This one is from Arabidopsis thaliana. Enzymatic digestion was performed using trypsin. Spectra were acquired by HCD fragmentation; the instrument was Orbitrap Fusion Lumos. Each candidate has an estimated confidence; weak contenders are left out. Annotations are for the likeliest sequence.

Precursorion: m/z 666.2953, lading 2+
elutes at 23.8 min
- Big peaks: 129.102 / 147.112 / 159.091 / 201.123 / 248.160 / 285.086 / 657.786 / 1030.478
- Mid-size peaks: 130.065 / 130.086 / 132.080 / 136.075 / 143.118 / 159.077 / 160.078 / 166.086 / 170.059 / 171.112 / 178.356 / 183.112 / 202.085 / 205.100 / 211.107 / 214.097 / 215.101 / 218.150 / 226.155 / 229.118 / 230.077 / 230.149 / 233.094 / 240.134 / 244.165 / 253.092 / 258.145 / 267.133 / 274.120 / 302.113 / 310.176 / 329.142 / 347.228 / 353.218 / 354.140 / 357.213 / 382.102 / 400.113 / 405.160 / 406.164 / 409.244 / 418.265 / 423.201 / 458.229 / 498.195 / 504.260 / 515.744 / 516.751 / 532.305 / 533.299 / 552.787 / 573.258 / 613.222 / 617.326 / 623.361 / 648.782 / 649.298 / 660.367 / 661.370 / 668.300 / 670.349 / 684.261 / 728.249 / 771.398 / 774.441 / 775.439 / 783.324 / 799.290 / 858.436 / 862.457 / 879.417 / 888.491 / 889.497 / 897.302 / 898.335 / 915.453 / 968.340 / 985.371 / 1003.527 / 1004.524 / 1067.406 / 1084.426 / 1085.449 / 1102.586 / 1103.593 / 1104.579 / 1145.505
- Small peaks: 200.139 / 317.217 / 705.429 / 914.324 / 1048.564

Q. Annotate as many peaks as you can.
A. 129.10 [y(1)-H2O]; 130.09 [y(1)-NH3]; 147.11 [y(1)]; 159.09 [immonium W]; 230.15 [y(2)-H2O]; 248.16 [y(2)]; 274.12 [a(2)]; 302.11 [b(2)]; 347.23 [y(3)]; 354.14 [int THD]; 418.27 [y(4)]; 423.20 [int HDAV]; 458.23 [y(9)²⁺]; 515.74 [y(10)²⁺]; 573.26 [y(11)²⁺]; 657.79 [p-NH3²⁺]; 670.35 [y(6)]; 771.40 [y(7)]; 858.44 [y(8)]; 914.32 [b(8)]; 915.45 [y(9)]; 985.37 [b(9)]; 1030.48 [y(10)]; 1084.43 [b(10)]; 1145.51 [y(11)]

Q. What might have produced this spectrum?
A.
#1 WDDGSTHDAVTK 99%

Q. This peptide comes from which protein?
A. PYK10-binding protein 1 (PBP1, O04314), residues 16 to 27; the same sequence is also encoded elsewhere (other genes: 4).